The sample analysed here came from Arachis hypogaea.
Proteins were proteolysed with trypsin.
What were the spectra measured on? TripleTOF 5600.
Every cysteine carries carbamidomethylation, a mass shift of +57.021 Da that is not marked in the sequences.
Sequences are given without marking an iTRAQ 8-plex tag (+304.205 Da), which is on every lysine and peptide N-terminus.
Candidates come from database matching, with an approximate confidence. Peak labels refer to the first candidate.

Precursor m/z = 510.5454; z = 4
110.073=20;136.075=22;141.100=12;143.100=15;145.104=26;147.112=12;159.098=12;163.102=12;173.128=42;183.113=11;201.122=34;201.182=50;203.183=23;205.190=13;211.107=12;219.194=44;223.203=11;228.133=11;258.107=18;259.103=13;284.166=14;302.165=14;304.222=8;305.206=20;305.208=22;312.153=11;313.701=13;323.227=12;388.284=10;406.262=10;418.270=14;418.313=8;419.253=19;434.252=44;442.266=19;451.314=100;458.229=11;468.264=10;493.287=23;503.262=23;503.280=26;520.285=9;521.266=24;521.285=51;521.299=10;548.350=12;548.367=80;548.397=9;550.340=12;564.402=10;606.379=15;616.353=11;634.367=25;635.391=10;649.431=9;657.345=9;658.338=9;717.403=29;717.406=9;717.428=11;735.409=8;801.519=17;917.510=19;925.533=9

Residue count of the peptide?
13 residues long.

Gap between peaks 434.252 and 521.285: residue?
Peak-to-peak difference 87.033; matches serine (S), residue mass 87.032.

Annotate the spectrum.
internal SIT	302.17
tag ion	305.21
a1	406.26
b1	434.25
y1	451.31
internal TVQE	458.23
a2	493.29
b2	521.29
y2	548.37
a3	606.38
b3-H2O	616.35
b3	634.37
b4-H2O	717.41
b4	735.41
b6-H2O	917.51

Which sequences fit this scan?
ESITVTVQEVTPK
Reliability: 99%

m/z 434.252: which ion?
It is b1 at m/z 434.252: the first residue (E), charge 1+.

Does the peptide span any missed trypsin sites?
No.

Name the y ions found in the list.
y1 and y2.